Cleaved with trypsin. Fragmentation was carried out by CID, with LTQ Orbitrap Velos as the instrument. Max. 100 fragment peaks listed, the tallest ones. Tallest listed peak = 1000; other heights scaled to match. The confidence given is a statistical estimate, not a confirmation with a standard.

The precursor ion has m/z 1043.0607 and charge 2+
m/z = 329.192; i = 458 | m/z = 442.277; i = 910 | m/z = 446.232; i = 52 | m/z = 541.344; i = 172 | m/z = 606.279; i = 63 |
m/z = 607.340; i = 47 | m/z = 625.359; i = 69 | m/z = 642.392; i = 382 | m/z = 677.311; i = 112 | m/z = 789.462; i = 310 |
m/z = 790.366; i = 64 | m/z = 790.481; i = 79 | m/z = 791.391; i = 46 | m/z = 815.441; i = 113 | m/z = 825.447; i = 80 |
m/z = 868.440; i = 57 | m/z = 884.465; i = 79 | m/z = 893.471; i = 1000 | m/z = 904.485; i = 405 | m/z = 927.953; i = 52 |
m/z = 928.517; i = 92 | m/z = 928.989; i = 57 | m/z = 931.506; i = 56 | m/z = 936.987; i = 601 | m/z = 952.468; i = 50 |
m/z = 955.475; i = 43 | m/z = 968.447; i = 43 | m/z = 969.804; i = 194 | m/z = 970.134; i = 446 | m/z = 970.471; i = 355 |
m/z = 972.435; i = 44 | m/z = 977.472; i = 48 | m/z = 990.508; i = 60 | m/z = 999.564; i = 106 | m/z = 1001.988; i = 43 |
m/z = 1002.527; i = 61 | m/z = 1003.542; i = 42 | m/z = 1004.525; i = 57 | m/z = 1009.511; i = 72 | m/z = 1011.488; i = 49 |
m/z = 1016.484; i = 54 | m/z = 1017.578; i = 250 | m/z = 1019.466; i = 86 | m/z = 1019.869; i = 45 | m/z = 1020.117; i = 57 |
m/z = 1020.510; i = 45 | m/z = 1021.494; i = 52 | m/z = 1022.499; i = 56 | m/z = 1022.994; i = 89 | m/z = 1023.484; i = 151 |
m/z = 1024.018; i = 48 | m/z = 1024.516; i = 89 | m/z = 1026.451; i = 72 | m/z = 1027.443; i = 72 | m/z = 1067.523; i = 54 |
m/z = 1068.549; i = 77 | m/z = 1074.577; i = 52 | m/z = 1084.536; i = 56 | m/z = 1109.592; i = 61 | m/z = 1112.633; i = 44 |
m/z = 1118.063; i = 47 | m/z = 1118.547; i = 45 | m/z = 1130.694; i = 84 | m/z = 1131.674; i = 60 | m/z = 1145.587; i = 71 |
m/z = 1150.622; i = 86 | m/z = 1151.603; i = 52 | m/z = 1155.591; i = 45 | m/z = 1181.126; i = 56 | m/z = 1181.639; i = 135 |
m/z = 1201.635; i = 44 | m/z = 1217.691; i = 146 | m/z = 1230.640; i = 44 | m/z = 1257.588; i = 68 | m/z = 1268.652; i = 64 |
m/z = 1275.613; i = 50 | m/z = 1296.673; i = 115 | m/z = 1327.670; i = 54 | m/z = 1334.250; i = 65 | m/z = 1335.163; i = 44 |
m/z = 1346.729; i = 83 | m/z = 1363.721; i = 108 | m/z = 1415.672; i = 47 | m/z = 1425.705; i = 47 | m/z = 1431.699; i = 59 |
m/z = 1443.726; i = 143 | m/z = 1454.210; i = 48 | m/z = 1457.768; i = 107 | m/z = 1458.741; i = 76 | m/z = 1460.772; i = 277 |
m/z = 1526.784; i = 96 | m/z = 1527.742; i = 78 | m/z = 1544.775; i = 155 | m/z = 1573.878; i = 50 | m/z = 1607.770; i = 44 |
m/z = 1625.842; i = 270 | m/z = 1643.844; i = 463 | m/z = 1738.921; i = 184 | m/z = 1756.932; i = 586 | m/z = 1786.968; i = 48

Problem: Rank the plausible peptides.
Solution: VLSPDINESLLDFTVLPGR (99%)

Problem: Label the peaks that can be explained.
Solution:
y3 +PGR 329.192
y4 +L 442.277
y5 +V 541.344
y6 +T 642.392
y7 +F 789.462
y8 +D 904.485
y9 +L 1017.578
y11 +SL 1217.691
y12 +E 1346.729
y13 +N 1460.772
y16++ +PDI 893.471
y17++ +S 936.987
b6 625.359
b8 +NE 868.440
b9 +S 955.475
b10 +L 1068.549
b11 +L 1181.639
b12 +D 1296.673
b13 +F 1443.726
b14 +T 1544.775
b15 +V 1643.844
b16 +L 1756.932
y9-H2O 999.564
y10-H2O 1112.633
y16-H2O++ 884.465
b6-H2O 607.340
b13-H2O 1425.705
b14-H2O 1526.784
b14-NH3 1527.742
b15-H2O 1625.842
b16-H2O 1738.921

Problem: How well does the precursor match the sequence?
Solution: The expected m/z is 1043.0650, making the error -4.1 ppm.